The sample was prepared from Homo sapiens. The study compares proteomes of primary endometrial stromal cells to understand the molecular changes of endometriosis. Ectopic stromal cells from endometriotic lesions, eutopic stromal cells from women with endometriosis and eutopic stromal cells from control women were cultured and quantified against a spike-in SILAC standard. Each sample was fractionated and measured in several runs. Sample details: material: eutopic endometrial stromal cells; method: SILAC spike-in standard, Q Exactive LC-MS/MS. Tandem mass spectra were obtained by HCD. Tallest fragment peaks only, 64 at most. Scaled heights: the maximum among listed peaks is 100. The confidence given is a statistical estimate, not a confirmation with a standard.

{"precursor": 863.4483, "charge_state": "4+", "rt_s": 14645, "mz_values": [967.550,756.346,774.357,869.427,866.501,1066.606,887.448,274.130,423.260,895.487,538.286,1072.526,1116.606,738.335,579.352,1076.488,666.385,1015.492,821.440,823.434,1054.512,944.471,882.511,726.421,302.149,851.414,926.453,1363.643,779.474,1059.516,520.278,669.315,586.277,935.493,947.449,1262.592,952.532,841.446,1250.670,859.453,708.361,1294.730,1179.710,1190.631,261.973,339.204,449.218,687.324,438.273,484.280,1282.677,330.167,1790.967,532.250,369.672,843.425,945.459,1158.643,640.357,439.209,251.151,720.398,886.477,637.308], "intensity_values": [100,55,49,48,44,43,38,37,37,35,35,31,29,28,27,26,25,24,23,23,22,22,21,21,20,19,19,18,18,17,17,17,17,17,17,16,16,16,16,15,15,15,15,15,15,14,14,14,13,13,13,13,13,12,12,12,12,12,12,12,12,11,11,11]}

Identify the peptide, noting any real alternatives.
HPGFFTSIGQM[+15.9949]TDLIHTEKDLVTSLKDYIK
Reliability: near certain

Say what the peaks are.
251.151 = int IH; 274.130 = b3-H2O; 302.149 = int PGF; 330.167 = int TDL; 423.260 = y3; 439.209 = b4; 449.218 = int PGFF; 484.280 = y8^2; 520.278 = y4-H2O; 538.286 = y4; 586.277 = b5; 666.385 = y5; 669.315 = b6-H2O; 687.324 = b6; 756.346 = b7-H2O; 774.357 = b7; 779.474 = y6; 859.453 = a8; 866.501 = y7; 869.427 = b8-H2O; 886.477 = y15-H2O^2; 887.448 = b8; 895.487 = y15^2; 926.453 = b9-H2O; 944.471 = b9; 967.550 = y8; 1054.512 = b10-H2O; 1066.606 = y9; 1072.526 = b10; 1116.606 = y19^2; 1179.710 = y10; 1250.670 = y22-CH4SO^2; 1282.677 = y22^2; 1294.730 = y11

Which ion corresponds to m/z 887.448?
mz=887.448; ion=b8; description=the first 8 residues (HPGFFTSI), charge 1+

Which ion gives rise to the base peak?
m/z 967.550 represents y8, namely the last 8 residues (TSLKDYIK), charge 1+.